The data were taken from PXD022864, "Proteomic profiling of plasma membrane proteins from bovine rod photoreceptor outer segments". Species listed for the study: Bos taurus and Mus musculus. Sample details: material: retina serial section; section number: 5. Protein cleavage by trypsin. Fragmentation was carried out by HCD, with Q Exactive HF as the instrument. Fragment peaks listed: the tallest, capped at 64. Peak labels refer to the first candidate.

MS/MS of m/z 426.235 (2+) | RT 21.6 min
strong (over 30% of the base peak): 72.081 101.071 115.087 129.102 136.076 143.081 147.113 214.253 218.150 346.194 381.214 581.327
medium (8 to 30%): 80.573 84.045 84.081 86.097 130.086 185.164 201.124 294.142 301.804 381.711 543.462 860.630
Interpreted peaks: 115.087 is a(2), 381.214 is y(3), 101.071 is immonium Q, 346.194 is y(6)-H2O++, 147.113 is y(1), 129.102 is y(1)-H2O, 143.081 is b(2), 218.150 is y(2), 72.081 is immonium V, 581.327 is y(5), 136.076 is immonium Y, 201.124 is y(2)-NH3, 84.045 is immonium Q-NH3, 84.081 is immonium K-NH3, 381.711 is y(7)-H2O++, 130.086 is y(1)-NH3
Candidate: AAQTVYAK
Conf.: 0.99
Monoisotopic mass: 850.4549 Da | Share of listed intensity explained: 77% | Protein match: Tubby-related protein 1 (Tulp1, Q9Z273) | Location: 78-85 | Observed mass: 850.455 Da | Order taken from the database: T4-V5